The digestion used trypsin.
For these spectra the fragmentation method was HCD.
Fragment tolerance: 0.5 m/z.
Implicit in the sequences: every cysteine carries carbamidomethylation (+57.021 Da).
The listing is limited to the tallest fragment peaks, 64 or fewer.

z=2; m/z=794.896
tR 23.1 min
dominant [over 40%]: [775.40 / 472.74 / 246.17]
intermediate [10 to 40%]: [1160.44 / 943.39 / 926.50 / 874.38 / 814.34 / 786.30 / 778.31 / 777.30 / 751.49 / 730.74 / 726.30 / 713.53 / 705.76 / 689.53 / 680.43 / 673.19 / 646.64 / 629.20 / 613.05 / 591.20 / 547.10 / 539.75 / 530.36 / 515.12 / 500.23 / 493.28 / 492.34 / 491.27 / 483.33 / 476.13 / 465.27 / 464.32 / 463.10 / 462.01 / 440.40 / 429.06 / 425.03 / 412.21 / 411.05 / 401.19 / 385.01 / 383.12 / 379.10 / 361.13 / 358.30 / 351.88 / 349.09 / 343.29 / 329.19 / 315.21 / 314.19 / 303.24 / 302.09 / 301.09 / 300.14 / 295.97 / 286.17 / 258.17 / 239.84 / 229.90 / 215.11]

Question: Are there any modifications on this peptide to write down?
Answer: The answer is no.

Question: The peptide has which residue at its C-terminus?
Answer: K, lysine.

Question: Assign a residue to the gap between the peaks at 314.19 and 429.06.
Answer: Gap of 114.87 observed, consistent with residue mass 115.03 for aspartate (D).

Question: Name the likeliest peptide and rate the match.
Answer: KANDANTVEVADDVK, probability 0.99

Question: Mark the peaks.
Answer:
- y2, 246.17
- a3, 286.17
- b3, 314.19
- y3, 361.13
- y7-H2O 2+, 379.10
- a4, 401.19
- b4-H2O, 411.05
- b4, 429.06
- y4, 476.13
- b5, 500.23
- y5, 547.10
- y14 2+, 730.74
- y7, 775.40
- prec-H2O 2+, 786.30
- b8, 814.34
- y8, 874.38
- b9, 943.39
- y11, 1160.44